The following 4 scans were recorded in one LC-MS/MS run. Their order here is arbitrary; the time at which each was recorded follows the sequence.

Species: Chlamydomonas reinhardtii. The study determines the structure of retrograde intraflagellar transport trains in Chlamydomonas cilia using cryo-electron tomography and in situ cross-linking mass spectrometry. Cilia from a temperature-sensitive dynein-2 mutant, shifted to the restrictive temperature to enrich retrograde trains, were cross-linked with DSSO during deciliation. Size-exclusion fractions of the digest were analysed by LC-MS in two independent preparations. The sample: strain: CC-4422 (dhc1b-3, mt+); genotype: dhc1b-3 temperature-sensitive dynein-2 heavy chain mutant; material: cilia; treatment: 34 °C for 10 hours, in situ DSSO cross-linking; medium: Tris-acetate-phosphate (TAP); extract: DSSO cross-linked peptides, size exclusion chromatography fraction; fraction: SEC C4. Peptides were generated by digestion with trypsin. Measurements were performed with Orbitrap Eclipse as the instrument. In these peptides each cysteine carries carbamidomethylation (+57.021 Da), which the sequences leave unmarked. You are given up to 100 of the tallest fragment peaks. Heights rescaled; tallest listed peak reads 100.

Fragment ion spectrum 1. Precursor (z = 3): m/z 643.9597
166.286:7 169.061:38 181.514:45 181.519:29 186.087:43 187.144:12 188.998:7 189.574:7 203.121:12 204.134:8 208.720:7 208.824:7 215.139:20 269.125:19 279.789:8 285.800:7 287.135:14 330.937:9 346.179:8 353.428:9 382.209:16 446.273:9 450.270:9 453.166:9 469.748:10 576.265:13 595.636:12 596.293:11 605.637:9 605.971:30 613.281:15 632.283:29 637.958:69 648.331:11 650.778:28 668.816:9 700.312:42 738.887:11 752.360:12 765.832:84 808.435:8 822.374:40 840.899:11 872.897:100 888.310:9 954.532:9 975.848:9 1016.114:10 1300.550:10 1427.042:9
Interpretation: GQTLMVFNEM[Oxidation]DSDKNGK
How sure: 99%
Peak identities: y2 (204.134), y4 (446.273), y6 (648.331), y11 (1300.550), y11++ (650.778), y12++ (700.312), y13++ (765.832), y14++ (822.374), y15++ (872.897), b2 (186.087), b3 (287.135), y15-CH4SO++ (840.899), b2-NH3 (169.061), b3-H2O (269.125), b4-H2O (382.209), prec-H2O+++ (637.958), internal TL-CO (187.144), internal TL (215.139), internal TLM (346.179)
Eluted at 41.1 min

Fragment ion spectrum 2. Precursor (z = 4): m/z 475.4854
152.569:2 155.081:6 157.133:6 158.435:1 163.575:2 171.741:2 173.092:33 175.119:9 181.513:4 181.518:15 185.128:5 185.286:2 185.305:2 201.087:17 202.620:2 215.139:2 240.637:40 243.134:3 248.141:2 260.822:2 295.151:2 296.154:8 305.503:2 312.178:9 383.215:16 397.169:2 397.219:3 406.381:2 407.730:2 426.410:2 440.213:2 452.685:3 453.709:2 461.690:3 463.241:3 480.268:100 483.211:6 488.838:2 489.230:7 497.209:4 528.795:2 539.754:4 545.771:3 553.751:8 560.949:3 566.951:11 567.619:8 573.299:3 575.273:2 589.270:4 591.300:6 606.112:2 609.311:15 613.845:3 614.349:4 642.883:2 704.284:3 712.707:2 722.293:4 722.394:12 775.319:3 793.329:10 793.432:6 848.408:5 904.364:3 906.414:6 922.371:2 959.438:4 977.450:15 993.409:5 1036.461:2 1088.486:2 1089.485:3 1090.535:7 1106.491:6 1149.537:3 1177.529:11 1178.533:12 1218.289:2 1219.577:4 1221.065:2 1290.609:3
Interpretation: AEECFREALALEPAHR
How sure: 99%
Peak identities: y1 (175.119), y2 (312.178), y3 (383.215), y4 (480.268), y4++ (240.637), y5 (609.311), y6 (722.394), y7 (793.432), y7++ (397.219), y14+++ (566.951), b2 (201.087), b6 (793.329), b6++ (397.169), b7 (922.371), b7++ (461.690), b8 (993.409), b8++ (497.209), b9 (1106.491), b9++ (553.751), b10 (1177.529), b10++ (589.270), b11 (1290.609), y2-NH3 (295.151), y4-NH3 (463.241), y5-H2O (591.300), y5-H2O++ (296.154), b6-H2O (775.319), b7-H2O (904.364), b7-H2O++ (452.685), b9-H2O (1088.486), a2 (173.092), a10 (1149.537), internal AL-CO (157.133), internal AL (185.128), internal LE-CO (215.139), internal LE (243.134), b9-H2O isotope (1089.485), b10 isotope (1178.533)
Eluted at 33.8 min

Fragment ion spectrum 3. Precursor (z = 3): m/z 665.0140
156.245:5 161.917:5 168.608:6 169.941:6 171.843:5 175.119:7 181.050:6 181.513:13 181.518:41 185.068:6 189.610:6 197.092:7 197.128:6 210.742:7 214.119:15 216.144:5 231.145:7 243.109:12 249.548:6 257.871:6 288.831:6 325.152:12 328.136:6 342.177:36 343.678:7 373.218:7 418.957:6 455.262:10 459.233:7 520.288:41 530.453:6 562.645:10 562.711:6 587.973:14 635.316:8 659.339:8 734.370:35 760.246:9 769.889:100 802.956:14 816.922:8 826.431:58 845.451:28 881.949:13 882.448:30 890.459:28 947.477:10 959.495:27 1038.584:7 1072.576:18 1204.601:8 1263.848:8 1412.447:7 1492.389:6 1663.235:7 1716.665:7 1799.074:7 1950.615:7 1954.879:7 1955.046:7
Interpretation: VNQIAGSNHLNPIDFPTR
How sure: 99%
Peak identities: y1 (175.119), y3 (373.218), y4 (520.288), y5 (635.316), y7 (845.451), y8 (959.495), y9 (1072.576), y13++ (734.370), y14++ (769.889), y15++ (826.431), y16++ (890.459), y17++ (947.477), b2 (214.119), b3 (342.177), b4 (455.262), y16-NH3++ (881.949), b2-NH3 (197.092), b3-NH3 (325.152), prec-NH3+++ (659.339), internal NQ (243.109)
Eluted at 41.7 min

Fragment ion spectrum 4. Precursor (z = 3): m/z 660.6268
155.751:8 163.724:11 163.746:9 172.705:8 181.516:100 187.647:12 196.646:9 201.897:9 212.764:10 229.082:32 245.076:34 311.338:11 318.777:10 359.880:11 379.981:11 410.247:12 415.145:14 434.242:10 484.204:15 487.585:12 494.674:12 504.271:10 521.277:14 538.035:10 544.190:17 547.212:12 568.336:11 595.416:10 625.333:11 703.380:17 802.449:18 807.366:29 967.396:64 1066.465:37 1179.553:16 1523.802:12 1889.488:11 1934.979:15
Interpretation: [Acetyl]-ADEGEVSALVCDNGSGMVK
How sure: 99%
Peak identities: y4 (434.242), y5 (521.277), y8 (807.366), y9 (967.396), y9++ (484.204), y10 (1066.465), y11 (1179.553), b2 (229.082), b4 (415.145), b5 (544.190)
Eluted at 64.7 min